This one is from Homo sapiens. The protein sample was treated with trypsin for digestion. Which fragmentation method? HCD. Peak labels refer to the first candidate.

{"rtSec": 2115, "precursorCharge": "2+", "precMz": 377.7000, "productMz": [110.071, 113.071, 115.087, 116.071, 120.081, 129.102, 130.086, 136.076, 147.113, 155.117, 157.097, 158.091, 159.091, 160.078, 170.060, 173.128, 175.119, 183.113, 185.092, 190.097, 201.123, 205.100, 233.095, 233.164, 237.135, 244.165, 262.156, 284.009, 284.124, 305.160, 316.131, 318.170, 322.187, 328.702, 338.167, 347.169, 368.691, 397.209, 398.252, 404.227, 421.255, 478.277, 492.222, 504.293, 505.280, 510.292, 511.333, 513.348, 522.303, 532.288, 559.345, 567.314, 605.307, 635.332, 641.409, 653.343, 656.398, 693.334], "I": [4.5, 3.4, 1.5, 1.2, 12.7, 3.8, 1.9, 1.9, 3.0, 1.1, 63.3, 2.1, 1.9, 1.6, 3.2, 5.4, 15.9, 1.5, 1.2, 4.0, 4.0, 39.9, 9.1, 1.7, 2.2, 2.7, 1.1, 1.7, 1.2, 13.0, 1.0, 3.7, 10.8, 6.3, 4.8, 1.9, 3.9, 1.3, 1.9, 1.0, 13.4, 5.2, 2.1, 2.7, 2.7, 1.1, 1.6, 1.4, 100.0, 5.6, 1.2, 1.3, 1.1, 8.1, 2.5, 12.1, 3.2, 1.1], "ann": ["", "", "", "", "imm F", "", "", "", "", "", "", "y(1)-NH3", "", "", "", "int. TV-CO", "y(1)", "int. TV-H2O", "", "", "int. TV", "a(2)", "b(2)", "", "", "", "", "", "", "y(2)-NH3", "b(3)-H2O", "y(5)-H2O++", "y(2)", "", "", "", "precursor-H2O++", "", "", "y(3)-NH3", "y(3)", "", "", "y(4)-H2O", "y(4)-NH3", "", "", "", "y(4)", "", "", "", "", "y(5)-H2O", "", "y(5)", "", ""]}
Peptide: TMTVFR
Reliability: 0.99
Error: +1.5 ppm | Explained intensity: 63% | Bond coverage: 5 of 5 | Protein's organism: Homo sapiens | Observed mass: 753.385 Da | Order not shown by the fragments: none